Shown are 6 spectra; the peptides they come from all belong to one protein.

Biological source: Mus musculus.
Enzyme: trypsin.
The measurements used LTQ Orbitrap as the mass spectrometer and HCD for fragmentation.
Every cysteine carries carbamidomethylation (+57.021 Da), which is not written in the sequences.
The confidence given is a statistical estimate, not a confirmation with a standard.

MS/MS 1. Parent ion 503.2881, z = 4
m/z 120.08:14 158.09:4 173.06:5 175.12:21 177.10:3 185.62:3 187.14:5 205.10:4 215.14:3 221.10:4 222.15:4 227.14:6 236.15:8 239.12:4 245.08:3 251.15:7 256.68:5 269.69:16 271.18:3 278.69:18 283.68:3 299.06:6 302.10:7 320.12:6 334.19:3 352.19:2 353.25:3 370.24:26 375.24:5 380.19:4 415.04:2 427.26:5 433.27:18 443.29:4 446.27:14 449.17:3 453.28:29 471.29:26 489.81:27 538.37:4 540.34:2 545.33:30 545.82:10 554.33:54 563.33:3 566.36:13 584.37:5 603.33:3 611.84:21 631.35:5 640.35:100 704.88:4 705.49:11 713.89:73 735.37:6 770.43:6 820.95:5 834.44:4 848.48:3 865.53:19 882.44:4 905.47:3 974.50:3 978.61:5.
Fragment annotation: imm F (120.08), y1-NH3 (158.09), internal-GD (173.06), y1 (175.12), internal-FG-CO (177.10), b3²⁺ (185.62), internal-TL-CO (187.14), internal-FG (205.10), internal-TL (215.14), internal-HT-H2O (221.10), b4-H2O²⁺ (227.14), b4²⁺ (236.15), internal-HT (239.12), internal-DE (245.08), internal-LH (251.15), y2-NH3 (271.18), b5-H2O²⁺ (283.68), internal-GDE (302.10), internal-FGD (320.12), y6²⁺ (353.25), b3 (370.24), y3 (375.24), y7²⁺ (433.27), a4 (443.29), y4 (446.27), internal-FGDE (449.17), b4-H2O (453.28), b4 (471.29), y8²⁺ (489.81), y9²⁺ (554.33), b5-H2O (566.36), b5 (584.37), y10-NH3²⁺ (603.33), y10²⁺ (611.84), y11-H2O²⁺ (631.35), y11²⁺ (640.35), y12-H2O²⁺ (704.88), y6 (705.49), y12²⁺ (713.89), y13²⁺ (770.43), y14²⁺ (820.95), y7 (865.53), y8 (978.61)
Best match: [+32.0564]-SLHTLFGDELCK[+32.0564]VASLR
Match probability: 0.90

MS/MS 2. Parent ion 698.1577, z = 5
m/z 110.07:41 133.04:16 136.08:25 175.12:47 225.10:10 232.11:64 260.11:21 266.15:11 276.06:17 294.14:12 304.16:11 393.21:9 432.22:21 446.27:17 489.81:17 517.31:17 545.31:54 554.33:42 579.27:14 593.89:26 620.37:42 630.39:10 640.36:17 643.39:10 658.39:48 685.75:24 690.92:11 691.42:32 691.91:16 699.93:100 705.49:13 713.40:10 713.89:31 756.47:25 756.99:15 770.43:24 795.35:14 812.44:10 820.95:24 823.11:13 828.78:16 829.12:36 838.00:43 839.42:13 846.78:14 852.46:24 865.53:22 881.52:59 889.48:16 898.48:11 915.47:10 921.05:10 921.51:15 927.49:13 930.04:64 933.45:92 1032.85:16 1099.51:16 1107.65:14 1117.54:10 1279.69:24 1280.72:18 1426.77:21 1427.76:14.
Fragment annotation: imm H (110.07), imm C(cam) (133.04), y1 (175.12), a2 (266.15), b2 (294.14), b3 (393.21), y4 (446.27), y8²⁺ (489.81), y9²⁺ (554.33), b5 (579.27), y11²⁺ (640.36), y6 (705.49), y12²⁺ (713.89), y13²⁺ (770.43), b7 (795.35), y14-NH3²⁺ (812.44), y14²⁺ (820.95), y21³⁺ (828.78), y21³⁺ iso1 (829.12), y22³⁺ (852.46), y7 (865.53), y15²⁺ (889.48), y9 (1107.65), y11 (1279.69), y12 (1426.77)
Best match: [+32.0564]-TCVADESHAGCEK[+32.0564]SLHTLFGDELCK[+32.0564]VASLR
Match probability: 0.90

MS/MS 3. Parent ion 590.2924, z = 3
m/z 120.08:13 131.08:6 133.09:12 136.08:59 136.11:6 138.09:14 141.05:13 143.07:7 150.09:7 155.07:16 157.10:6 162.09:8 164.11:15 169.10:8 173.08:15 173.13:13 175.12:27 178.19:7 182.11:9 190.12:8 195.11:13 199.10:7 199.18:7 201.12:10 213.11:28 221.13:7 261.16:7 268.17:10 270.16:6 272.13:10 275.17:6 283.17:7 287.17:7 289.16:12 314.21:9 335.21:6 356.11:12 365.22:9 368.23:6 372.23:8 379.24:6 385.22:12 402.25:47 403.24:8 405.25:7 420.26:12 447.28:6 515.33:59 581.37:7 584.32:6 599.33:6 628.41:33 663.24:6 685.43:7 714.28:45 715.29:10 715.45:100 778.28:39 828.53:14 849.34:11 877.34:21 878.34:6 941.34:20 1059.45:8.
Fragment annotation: imm Y (136.08), internal-LS-CO (173.13), y1 (175.12), internal-LS (201.12), y2-NH3 (272.13), y2 (289.16), internal-LSL (314.21), y3-NH3 (385.22), y3 (402.25), y4 (515.33), y5 (628.41), b5 (663.24), b6-CH4SO (714.28), y6 (715.45), b6 (778.28), y7 (828.53), b7-CH4SO (877.34), b7 (941.34)
Best match: [+28.0313]-M[+15.9949]PCTEDYLSLILNR
Match probability: 0.90

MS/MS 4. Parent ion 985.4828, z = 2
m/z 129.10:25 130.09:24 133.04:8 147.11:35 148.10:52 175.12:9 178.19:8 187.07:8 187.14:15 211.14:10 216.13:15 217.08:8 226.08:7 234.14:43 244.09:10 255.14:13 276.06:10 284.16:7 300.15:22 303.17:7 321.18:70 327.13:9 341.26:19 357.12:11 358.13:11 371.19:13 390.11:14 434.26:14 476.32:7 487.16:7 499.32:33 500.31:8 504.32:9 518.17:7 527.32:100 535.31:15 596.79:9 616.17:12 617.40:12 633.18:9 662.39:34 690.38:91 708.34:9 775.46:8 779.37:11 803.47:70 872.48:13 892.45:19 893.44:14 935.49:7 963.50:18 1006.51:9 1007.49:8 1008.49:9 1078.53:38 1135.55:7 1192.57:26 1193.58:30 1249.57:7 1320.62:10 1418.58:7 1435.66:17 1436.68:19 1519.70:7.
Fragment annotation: y1-H2O (129.10), y1-NH3 (130.09), imm C(cam) (133.04), y1 (147.11), b2 (187.07), y2-H2O (216.13), internal-DT (217.08), y2 (234.14), internal-QD (244.09), internal-CD (276.06), b3 (300.15), y3-H2O (303.17), y3 (321.18), internal-LAK[+28.0313] (341.26), b4 (371.19), internal-CDN (390.11), y4 (434.26), a5 (499.32), internal-LAK[+28.0313]Y (504.32), internal-CDNQ (518.17), b5 (527.32), y5 (535.31), b10²⁺ (596.79), a6 (662.39), b6 (690.38), b7 (803.47), b8 (963.50), b9 (1078.53), b10 (1192.57), b10 iso1 (1193.58), b11 (1320.62), b12 (1435.66)
Best match: ADLAK[+28.0313]YICDNQDTISSK
Match probability: 0.90

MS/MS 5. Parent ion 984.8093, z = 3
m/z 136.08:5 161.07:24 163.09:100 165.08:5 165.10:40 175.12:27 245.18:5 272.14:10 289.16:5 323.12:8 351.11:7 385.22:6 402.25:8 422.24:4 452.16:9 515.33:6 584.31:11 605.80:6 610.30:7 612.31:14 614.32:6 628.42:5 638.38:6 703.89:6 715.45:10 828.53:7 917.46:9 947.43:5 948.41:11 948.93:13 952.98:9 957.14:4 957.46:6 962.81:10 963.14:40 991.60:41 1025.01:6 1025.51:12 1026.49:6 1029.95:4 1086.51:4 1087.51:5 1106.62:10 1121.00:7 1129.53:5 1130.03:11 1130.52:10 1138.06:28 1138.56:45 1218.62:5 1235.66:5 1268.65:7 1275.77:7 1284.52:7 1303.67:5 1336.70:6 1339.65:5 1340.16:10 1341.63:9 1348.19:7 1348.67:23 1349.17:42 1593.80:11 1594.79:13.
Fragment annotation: imm Y (136.08), a1 (165.10), y1 (175.12), y2-NH3 (272.14), y2 (289.16), y3-NH3 (385.22), y3 (402.25), internal-CTK[+32.0564] (422.24), y4 (515.33), b4 (614.32), y5 (628.42), y6 (715.45), y7 (828.53), y8 (991.60), y9 (1106.62), y10-NH3 (1218.62), y10 (1235.66), y11 (1336.70), b10-H2O (1341.63), y13 (1593.80), y13 iso1 (1594.79)
Best match: [+32.0564]-CCTK[+32.0564]PESERM[+15.9949]PCTEDYLSLILNR
Match probability: 0.90

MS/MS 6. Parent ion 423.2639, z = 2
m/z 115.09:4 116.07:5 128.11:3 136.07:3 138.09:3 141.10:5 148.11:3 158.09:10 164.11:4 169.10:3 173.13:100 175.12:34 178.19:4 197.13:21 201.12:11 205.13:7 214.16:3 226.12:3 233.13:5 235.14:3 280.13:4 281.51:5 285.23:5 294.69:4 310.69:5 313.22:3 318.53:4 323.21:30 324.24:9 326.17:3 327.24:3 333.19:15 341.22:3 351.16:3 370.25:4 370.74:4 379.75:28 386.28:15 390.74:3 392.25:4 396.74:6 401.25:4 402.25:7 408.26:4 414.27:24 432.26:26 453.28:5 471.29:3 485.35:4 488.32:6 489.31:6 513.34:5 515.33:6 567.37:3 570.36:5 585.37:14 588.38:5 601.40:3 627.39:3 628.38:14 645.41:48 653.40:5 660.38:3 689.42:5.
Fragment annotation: y1-NH3 (158.09), a2 (173.13), y1 (175.12), b2 (201.12), internal-GK[+28.0313] (214.16), y5²⁺ (294.69), internal-GK[+28.0313]V (313.22), y6²⁺ (323.21), internal-LGK[+28.0313] (327.24), y3 (333.19), y7-H2O²⁺ (370.74), y7²⁺ (379.75), a4 (386.28), b4 (414.27), y4 (432.26), a5 (485.35), b5 (513.34), b6 (570.36), y5 (588.38), y6-H2O (627.39), y6-NH3 (628.38), y6 (645.41), b7-H2O (653.40)
Best match: SLGK[+28.0313]VGTR
Match probability: 0.90

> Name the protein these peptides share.
Albumin (ALB, P02769, Bos taurus).

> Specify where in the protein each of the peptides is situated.
TCVADESHAGCEKSLHTLFGDELCKVASLR (76-105), SLHTLFGDELCKVASLR (89-105), ADLAKYICDNQDTISSK (281-297), SLGKVGTR (452-459), CCTKPESERMPCTEDYLSLILNR (460-482), MPCTEDYLSLILNR (469-482).

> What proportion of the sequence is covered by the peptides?
Covered residues: 78/607 (13%).